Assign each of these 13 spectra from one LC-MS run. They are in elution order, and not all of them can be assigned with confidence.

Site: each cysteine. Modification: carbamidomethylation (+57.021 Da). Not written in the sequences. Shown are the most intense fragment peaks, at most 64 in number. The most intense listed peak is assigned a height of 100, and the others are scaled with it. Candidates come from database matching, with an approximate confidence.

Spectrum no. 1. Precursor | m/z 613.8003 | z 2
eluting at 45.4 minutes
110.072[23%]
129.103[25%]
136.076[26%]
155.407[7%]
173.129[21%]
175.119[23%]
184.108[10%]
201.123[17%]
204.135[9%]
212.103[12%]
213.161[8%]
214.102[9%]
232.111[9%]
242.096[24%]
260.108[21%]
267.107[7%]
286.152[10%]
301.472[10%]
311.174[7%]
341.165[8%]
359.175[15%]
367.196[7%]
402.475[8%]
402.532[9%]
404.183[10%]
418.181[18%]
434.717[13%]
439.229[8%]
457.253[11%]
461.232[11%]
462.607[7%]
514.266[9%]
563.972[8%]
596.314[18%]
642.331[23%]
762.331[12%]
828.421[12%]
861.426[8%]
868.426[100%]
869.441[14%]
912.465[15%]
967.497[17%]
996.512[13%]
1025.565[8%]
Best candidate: QMVPEGQAGGPR
Certainty: 90%
Mods: none
Monoisotopic mass: 1225.5874 Da
What each peak is:
mz,ion
175.119,y1 +R
457.253,y5
642.331,y7 +GQ
868.426,y9 +PE
434.717,y9^2
967.497,y10 +V
260.108,b2 +QM
359.175,b3 +V
242.096,b2-H2O
341.165,b3-H2O
232.111,a2
212.103,internal-GGP

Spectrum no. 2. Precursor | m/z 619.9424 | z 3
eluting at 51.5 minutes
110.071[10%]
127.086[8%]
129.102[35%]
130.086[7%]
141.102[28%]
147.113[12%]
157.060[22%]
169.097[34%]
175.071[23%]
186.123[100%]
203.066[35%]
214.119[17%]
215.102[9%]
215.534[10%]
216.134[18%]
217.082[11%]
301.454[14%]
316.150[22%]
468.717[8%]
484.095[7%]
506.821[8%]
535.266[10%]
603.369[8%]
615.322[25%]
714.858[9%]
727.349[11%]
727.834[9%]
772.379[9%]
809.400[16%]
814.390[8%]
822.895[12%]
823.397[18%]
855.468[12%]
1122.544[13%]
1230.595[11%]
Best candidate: SDSDPAYGQQGHPNAWK
Certainty: 90%
Mods: none
Monoisotopic mass: 1856.8078 Da
What each peak is:
mz,ion
147.113,y1 +K
615.322,y5
809.400,y7 +GH
1122.544,y10 +GQQ
727.349,y13^2 +PAY
203.066,b2 +SD
129.102,y1-H2O
130.086,y1-NH3
175.071,a2
110.071,immonium H

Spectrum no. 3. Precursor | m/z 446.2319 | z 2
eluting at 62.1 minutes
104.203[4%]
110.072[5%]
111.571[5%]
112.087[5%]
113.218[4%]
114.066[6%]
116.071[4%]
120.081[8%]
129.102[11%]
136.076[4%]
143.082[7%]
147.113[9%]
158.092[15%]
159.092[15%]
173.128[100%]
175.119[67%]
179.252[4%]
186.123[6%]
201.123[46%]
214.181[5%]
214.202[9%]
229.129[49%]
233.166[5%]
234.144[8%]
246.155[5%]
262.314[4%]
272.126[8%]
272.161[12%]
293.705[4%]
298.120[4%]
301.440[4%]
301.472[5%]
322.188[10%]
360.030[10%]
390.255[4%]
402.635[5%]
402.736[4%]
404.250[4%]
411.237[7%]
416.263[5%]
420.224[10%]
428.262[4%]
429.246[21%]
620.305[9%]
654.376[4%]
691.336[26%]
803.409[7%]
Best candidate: SLAAEWSK
Certainty: 95%
Mods: none
Monoisotopic mass: 890.4498 Da
What each peak is:
mz,ion
147.113,y1 +K
234.144,y2 +S
420.224,y3 +W
620.305,y5 +AE
691.336,y6 +A
201.123,b2 +SL
272.161,b3 +A
129.102,y1-H2O
173.128,a2
143.082,internal-AA
272.126,internal-AAE
159.092,immonium W

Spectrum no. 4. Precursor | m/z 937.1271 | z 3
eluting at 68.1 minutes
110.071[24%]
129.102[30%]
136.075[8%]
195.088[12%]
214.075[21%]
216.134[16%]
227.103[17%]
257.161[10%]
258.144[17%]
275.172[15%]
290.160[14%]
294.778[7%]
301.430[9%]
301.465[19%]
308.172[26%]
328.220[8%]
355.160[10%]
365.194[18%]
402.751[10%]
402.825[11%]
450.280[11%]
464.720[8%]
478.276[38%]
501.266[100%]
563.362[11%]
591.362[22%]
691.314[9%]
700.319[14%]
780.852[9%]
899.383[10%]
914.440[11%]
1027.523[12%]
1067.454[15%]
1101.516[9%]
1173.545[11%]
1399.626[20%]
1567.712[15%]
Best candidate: LGHGLLSGEYSKPAPESGDGEQVPEQK
Certainty: 90%
Mods: none
Monoisotopic mass: 2808.3566 Da
What each peak is:
mz,ion
275.172,y2 +QK
501.266,y4 +PE
1173.545,y11
1399.626,y13 +PE
700.319,y13^2
1567.712,y15 +PA
308.172,b3 +LGH
365.194,b4 +G
478.276,b5 +L
591.362,b6 +L
1027.523,b10
129.102,y1-H2O
257.161,y2-H2O
258.144,y2-NH3
691.314,y13-H2O^2
290.160,b3-H2O
450.280,a5
195.088,internal-GH
216.134,internal-SK
227.103,internal-PE
355.160,internal-PEQ
110.071,immonium H
136.075,immonium Y

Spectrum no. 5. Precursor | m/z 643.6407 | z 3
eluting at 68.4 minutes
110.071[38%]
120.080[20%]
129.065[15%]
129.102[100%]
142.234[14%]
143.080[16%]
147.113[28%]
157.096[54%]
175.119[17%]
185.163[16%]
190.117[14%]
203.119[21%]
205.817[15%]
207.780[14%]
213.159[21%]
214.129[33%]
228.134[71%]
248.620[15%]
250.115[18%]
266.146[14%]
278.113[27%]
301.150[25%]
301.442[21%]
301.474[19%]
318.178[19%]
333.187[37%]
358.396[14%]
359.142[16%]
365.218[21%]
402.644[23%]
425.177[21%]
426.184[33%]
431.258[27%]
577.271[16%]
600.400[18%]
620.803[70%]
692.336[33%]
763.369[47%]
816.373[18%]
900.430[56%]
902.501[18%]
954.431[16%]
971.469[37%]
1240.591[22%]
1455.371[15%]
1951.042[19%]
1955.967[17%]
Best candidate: GVAASTSDPTAAHAMLDSAR
Certainty: 90%
Mods: none
Monoisotopic mass: 1927.9058 Da
What each peak is:
mz,ion
175.119,y1 +R
333.187,y3 +SA
692.336,y6 +MLD
763.369,y7 +A
900.430,y8 +H
971.469,y9 +A
1240.591,y12 +PTA
620.803,y12^2
157.096,b2 +GV
228.134,b3 +A
954.431,y9-NH3
129.102,a2
143.080,internal-AA
110.071,immonium H

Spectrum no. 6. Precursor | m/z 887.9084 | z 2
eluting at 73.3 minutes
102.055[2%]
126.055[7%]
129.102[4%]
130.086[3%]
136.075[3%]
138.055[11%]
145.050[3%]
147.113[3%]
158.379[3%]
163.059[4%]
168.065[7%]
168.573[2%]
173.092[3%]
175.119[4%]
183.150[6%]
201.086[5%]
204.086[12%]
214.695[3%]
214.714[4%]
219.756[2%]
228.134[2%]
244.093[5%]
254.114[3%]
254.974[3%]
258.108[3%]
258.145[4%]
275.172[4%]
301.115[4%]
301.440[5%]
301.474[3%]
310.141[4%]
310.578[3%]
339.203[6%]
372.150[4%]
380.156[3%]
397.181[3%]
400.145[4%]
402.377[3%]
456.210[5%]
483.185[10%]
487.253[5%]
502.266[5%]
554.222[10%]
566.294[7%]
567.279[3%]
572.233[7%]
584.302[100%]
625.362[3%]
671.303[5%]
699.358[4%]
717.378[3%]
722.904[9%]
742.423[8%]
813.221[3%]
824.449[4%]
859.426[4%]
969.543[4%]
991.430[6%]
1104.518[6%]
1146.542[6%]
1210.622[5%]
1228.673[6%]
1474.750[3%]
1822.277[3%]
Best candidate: EAAGDGAVLYEDPPDQK
Certainty: 99%
Mods: none
Monoisotopic mass: 1773.8057 Da
Protein match: DNA-(apurinic or apyrimidinic site) endonuclease (APEX1, A0A8D0T387)
Taxon: Sus scrofa
What each peak is:
mz,ion
147.113,y1 +K
275.172,y2 +Q
487.253,y4 +PD
584.302,y5 +P
991.430,y8 +YED
1104.518,y9 +L
201.086,b2 +EA
572.233,b7
671.303,b8 +V
129.102,y1-H2O
130.086,y1-NH3
258.145,y2-NH3
566.294,y5-H2O
567.279,y5-NH3
254.114,b3-H2O
483.185,b6-H2O
554.222,b7-H2O
102.055,a1
173.092,a2
228.134,internal-GAV
244.093,internal-DQ
301.115,internal-AGDG
310.141,internal-DPP
136.075,immonium Y

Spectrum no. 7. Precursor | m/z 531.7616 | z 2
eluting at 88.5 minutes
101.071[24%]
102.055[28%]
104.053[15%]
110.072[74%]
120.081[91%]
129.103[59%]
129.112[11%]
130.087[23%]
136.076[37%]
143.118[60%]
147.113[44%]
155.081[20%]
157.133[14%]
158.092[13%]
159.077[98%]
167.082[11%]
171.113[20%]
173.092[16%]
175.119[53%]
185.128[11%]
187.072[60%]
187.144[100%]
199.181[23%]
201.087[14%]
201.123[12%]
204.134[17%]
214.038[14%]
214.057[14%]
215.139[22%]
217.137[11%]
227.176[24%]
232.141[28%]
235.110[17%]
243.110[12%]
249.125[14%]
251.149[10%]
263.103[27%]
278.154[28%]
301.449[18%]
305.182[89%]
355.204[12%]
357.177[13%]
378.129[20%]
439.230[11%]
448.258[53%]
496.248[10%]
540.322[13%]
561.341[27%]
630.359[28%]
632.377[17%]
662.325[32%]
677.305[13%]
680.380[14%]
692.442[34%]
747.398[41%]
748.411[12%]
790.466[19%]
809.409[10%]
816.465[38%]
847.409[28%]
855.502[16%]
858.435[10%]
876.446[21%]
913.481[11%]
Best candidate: DAEDAIGLMK
Certainty: 99%
Mods: none
Monoisotopic mass: 1061.5063 Da
What each peak is:
mz,ion
147.113,y1 +K
278.154,y2 +M
448.258,y4 +GL
561.341,y5 +I
632.377,y6 +A
747.398,y7 +D
876.446,y8 +E
187.072,b2 +DA
129.103,y1-H2O
130.087,y1-NH3
858.435,y8-H2O
159.077,a2
357.177,internal-DAIG
102.055,immonium E
104.053,immonium M

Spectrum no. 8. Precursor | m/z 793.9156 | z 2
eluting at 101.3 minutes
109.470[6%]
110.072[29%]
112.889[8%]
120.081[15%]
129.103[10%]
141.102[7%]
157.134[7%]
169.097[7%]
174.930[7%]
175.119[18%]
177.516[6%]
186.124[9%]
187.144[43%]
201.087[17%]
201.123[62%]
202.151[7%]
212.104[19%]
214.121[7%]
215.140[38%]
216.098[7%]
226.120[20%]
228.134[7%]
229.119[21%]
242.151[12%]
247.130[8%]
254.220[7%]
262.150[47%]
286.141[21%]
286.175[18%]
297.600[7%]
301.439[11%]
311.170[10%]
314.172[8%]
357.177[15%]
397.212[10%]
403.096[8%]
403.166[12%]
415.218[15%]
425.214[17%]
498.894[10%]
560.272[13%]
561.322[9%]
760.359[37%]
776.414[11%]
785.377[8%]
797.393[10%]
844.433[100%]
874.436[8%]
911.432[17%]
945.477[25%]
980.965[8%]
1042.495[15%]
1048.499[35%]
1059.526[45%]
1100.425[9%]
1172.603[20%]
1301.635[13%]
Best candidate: TLAELNTPGELCIR
Certainty: 99%
Mods: only the fixed ones
Monoisotopic mass: 1585.8134 Da
What each peak is:
mz,ion
175.119,y1 +R
561.322,y4 +LCI
844.433,y7 +PGE
945.477,y8 +T
1059.526,y9 +N
1172.603,y10 +L
1301.635,y11 +E
215.140,b2 +TL
286.175,b3 +A
415.218,b4 +E
1042.495,y9-NH3
397.212,b4-H2O
187.144,a2
314.172,internal-LAE
357.177,internal-ELN
403.166,internal-ELC

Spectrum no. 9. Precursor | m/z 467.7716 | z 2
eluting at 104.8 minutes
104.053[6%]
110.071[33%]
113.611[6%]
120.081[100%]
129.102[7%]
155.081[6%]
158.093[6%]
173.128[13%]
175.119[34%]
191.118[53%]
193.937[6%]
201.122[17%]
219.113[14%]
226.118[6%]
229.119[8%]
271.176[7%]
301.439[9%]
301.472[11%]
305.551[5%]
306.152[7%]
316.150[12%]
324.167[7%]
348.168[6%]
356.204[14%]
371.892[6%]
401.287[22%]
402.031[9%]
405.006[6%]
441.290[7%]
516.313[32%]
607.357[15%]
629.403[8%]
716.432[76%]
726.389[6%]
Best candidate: AFSIDIIR
Certainty: 99%
Mods: none
Monoisotopic mass: 933.5284 Da
What each peak is:
mz,ion
175.119,y1 +R
401.287,y3 +II
516.313,y4 +D
629.403,y5 +I
716.432,y6 +S
219.113,b2 +AF
158.093,y1-NH3
271.176,y2-NH3
191.118,a2
173.128,internal-SI-CO
201.122,internal-SI
229.119,internal-ID
316.150,internal-SID
120.081,immonium F

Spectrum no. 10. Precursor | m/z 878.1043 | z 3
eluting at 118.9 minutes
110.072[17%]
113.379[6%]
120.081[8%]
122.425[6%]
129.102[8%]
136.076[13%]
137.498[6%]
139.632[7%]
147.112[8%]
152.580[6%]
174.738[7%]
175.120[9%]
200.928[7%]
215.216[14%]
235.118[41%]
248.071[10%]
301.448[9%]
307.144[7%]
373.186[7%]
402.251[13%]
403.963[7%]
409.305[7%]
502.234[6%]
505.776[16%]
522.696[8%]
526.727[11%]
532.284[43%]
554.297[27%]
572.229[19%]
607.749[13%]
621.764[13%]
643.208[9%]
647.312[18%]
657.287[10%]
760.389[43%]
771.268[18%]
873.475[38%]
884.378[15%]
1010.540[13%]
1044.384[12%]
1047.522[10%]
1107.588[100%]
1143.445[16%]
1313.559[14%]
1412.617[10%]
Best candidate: SCEEHQLCVVAVLPHILDTGAAGR
Certainty: 99%
Mods: only the fixed ones
Monoisotopic mass: 2631.2897 Da
What each peak is:
mz,ion
175.120,y1 +R
532.284,y6
647.312,y7 +D
760.389,y8 +L
873.475,y9 +I
1010.540,y10 +H
505.776,y10^2
1107.588,y11 +P
554.297,y11^2
248.071,b2 +SC
643.208,b5 +EEH
771.268,b6 +Q
1044.384,b8 +LC
522.696,b8^2
1143.445,b9 +V
572.229,b9^2
621.764,b10^2 +V
1313.559,b11 +A
657.287,b11^2
1412.617,b12 +V
235.118,internal-PH
373.186,internal-LCV
110.072,immonium H

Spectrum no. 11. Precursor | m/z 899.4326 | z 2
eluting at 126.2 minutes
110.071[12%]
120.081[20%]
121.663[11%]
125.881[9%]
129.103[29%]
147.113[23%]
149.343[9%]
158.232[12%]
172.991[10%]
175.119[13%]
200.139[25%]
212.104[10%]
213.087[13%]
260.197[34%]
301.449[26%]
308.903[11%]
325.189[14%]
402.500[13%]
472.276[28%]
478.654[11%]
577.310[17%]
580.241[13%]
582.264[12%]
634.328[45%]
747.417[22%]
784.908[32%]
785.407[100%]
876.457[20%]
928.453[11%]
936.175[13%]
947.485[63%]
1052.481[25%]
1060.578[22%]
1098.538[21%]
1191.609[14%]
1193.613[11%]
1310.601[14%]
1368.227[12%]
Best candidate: STTTTDMIAELGPAFSR
Certainty: 90%
Mods: none
Monoisotopic mass: 1796.8615 Da
What each peak is:
mz,ion
175.119,y1 +R
577.310,y5
634.328,y6 +G
747.417,y7 +L
876.457,y8 +E
947.485,y9 +A
1060.578,y10 +I
1191.609,y11 +M
120.081,immonium F

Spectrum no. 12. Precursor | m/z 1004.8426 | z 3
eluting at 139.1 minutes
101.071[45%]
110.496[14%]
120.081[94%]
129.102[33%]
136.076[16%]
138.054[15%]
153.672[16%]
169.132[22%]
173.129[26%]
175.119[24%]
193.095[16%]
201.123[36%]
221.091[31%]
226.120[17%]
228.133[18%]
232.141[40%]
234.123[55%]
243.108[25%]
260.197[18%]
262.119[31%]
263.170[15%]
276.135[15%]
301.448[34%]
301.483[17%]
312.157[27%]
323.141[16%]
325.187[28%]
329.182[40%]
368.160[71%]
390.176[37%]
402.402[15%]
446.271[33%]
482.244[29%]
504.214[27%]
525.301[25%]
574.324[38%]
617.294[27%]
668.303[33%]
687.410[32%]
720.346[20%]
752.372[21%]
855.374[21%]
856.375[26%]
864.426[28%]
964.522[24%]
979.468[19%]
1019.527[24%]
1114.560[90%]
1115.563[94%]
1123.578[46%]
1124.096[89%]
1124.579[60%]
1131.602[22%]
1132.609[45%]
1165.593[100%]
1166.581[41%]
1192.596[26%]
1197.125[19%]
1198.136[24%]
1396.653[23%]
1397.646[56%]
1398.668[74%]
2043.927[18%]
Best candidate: TVQPVPMGPDGLPVDASSVSNNYIQTLGR
Certainty: 90%
Mods: none
Monoisotopic mass: 3011.5022 Da
What each peak is:
mz,ion
175.119,y1 +R
232.141,y2 +G
446.271,y4 +TL
574.324,y5 +Q
687.410,y6 +I
964.522,y8 +NY
1165.593,y10 +SN
201.123,b2 +TV
329.182,b3 +Q
525.301,b5 +PV
1192.596,b12
312.157,b3-NH3
173.129,a2
325.187,internal-VQP
482.244,internal-PVPMG
101.071,immonium Q
136.076,immonium Y

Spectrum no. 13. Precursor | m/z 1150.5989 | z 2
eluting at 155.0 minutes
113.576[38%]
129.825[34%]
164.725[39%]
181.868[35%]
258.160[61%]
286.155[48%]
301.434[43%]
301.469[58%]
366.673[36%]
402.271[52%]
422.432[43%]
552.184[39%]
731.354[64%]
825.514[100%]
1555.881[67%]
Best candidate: WVEESNPYLLEDPVLNAIAK
Certainty: 60%
What each peak is:
mz,ion
402.271,y4
825.514,y8
1555.881,y14
286.155,b2 +WV
258.160,a2

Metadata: Taxon: Sus scrofa domesticus. The protease here was trypsin. Acquisition details: instrument Q Exactive HF, fragmentation HCD.